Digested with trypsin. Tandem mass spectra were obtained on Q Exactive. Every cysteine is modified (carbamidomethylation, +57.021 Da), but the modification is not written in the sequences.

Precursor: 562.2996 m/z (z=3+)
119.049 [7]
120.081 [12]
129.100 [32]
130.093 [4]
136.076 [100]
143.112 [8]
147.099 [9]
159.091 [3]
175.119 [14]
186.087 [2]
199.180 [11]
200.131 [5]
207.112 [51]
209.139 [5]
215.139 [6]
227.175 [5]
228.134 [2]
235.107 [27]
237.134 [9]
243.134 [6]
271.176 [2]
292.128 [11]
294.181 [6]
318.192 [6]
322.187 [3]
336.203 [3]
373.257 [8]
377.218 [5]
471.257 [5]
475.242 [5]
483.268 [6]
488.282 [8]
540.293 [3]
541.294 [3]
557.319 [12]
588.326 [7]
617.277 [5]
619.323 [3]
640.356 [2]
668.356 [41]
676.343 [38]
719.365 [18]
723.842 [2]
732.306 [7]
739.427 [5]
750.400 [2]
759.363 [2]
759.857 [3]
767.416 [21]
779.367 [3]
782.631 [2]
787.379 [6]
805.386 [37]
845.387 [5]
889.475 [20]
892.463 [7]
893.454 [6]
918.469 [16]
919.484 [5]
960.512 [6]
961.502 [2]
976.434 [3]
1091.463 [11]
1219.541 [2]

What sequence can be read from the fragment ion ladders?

Neutral precursor mass: 1683.877 Da, from m/z 562.2996 at charge 3+.

Reading the y ions from the C-terminus, with water plus a proton (19.018) as the start:
y1 175.119: +156.101 = R
y3 373.257: +198.138 = maybe V + V
y4 488.282: +115.025 = D
y5 619.323: +131.041 = M
y6 676.343: +57.020 = G
y7 805.386: +129.043 = E
y8 918.469: +113.083 = L/I
The last y ion falls 766.42 short of MH+, which corresponds to an unresolved gap

The b series is read from the N-terminus and starts from a proton (1.007):
b2 237.134: +236.127 = a mass that would fit H + V
b3 336.203: +99.069 = V
b4 483.268: +147.065 = F
b5 540.293: +57.025 = G
b6 668.356: +128.063 = Q
b7 767.416: +99.060 = V

That gives (236.127 Da)VFGQVLEGMD(198.138 Da)R; these steps do not settle the rest. Mass does not tell L from I, so L stands for either.

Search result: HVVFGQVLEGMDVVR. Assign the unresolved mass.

236.127: HV, 236.127 by calculation
198.138: VV, 198.137 by calculation
Peptide mass: 1683.877 Da (calculated).

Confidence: high
Fragment assignments: 120.081 [imm F] | 175.119 [y1] | 209.139 [a2] | 237.134 [b2] | 318.192 [b3-H2O] | 336.203 [b3] | 373.257 [y3] | 471.257 [y4-NH3] | 483.268 [b4] | 488.282 [y4] | 540.293 [b5] | 619.323 [y5] | 640.356 [a6] | 668.356 [b6] | 676.343 [y6] | 739.427 [a7] | 767.416 [b7] | 787.379 [y7-H2O] | 805.386 [y7] | 918.469 [y8]
Likely co-fragmented peptide: YAGIMLWNR (2+), giving 235.107 [b2] | 292.128 [b3] | 475.242 [y3] | 588.326 [y4] | 719.365 [y5] | 889.475 [y7] | 960.512 [y8]